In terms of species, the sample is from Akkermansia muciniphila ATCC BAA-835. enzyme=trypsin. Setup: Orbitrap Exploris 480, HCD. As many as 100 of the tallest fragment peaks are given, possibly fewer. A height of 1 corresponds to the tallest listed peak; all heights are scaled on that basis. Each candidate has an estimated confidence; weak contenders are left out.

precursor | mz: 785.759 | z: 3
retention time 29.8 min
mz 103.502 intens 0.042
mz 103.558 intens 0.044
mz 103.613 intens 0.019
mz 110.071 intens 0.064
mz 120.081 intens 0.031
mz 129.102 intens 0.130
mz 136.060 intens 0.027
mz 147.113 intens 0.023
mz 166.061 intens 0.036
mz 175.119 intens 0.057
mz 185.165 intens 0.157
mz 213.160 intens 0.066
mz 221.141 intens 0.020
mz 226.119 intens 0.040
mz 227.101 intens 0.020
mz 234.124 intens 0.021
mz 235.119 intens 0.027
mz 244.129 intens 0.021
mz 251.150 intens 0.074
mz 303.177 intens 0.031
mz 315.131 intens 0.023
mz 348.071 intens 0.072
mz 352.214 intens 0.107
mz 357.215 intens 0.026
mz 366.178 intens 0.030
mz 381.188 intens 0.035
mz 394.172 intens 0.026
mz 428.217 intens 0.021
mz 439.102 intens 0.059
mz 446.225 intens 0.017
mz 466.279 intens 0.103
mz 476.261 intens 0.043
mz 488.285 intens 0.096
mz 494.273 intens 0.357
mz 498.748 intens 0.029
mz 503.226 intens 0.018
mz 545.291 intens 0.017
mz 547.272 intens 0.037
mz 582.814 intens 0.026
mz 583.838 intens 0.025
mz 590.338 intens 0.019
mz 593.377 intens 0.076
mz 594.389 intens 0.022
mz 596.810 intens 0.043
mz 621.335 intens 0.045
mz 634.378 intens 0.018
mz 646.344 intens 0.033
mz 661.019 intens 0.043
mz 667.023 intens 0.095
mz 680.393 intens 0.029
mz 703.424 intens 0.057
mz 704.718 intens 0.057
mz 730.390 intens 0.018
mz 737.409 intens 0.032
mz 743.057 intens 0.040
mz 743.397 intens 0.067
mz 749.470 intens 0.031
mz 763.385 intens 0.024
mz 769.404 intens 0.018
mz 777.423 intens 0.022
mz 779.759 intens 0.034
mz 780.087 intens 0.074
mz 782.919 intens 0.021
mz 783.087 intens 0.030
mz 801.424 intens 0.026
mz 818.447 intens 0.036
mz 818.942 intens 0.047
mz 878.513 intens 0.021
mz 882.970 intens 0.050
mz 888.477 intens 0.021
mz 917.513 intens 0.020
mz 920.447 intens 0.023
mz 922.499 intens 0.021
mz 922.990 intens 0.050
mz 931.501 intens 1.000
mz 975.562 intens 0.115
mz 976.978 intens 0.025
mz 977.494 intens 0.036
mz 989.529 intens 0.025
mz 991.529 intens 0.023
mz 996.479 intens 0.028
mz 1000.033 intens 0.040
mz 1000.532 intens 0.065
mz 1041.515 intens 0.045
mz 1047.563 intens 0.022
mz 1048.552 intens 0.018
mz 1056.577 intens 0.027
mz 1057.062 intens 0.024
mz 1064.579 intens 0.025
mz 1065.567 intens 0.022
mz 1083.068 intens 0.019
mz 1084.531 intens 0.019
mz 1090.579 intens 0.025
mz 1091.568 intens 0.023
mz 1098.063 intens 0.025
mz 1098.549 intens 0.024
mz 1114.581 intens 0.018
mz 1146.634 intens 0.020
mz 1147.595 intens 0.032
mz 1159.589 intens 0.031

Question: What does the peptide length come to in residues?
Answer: It has 20 residues.

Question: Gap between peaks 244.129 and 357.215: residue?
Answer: Spacing 113.086 -> leucine or isoleucine (L/I), residue mass 113.084.

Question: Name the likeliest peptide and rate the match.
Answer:
1. KDIHPQYNPVVFVDITTGRR: 0.99

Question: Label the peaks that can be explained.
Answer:
931.50: y(16)^2
494.27: b(4)
352.21: y(6)^2
466.28: a(4)
667.02: y(17)^3
251.15: IH internal
780.09: prec-NH3^3
743.40: y(19)^3 M+1
1000.53: y(17)^2 M+1
110.07: H immonium
703.42: y(6)
175.12: y(1)
704.72: y(18)^3
882.97: y(15)^2
922.99: y(16)-NH3^2
818.94: y(14)^2
596.81: b(10)^2
476.26: b(4)-H2O
226.12: b(2)-H2O
1000.03: y(17)^2
743.06: y(19)^3
547.27: b(9)^2
818.45: y(7)
779.76: prec-H2O^3
646.34: b(11)^2
737.41: y(13)^2
120.08: F immonium
366.18: DIH internal
680.39: y(12)^2
498.75: b(8)^2
996.48: b(8)
235.12: HP internal
1056.58: y(18)^2
357.22: b(3)
801.42: y(7)-NH3
1064.58: y(9)
991.53: y(17)-NH3^2
1047.56: y(9)-NH3
922.50: y(16)-H2O^2
244.13: b(2)
227.10: b(2)-NH3
917.51: y(8)
1146.63: y(10)-NH3
590.34: y(5)
769.40: b(13)^2
503.23: PQYN internal